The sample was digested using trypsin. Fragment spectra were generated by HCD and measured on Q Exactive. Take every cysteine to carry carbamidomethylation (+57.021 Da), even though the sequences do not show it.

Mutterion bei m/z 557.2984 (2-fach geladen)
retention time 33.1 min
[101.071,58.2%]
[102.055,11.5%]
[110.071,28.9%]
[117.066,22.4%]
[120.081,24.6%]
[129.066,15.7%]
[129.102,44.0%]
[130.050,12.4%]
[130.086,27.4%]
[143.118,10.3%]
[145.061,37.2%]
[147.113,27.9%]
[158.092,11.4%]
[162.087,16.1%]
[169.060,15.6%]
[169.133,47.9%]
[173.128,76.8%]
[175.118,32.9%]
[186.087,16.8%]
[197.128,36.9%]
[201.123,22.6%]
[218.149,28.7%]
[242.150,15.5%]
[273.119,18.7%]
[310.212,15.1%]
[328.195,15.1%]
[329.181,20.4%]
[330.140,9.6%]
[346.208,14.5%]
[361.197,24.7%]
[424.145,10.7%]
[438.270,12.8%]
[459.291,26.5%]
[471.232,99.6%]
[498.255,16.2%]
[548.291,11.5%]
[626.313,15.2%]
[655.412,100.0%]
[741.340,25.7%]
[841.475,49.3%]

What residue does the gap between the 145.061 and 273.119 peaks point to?
The gap comes to 128.058. The residue that fits is glutamine (Q), residue mass 128.059.

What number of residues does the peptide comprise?
Peptide length = 11 residues.

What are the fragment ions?
147.113,y1
218.149,y2
346.208,y3
459.291,y4
655.412,y6
841.475,y8
145.061,b2
273.119,b3
330.140,b4
129.102,y1-H2O
130.086,y1-NH3
201.123,y2-NH3
328.195,y3-H2O
329.181,y3-NH3
117.066,a2
548.291,parent-H2O^2
310.212,int. PVL
438.270,int. PVLQ
101.071,imm. Q
102.055,imm. E

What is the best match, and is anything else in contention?
SGQGEPVLQAK
Conf.: very strong, 99%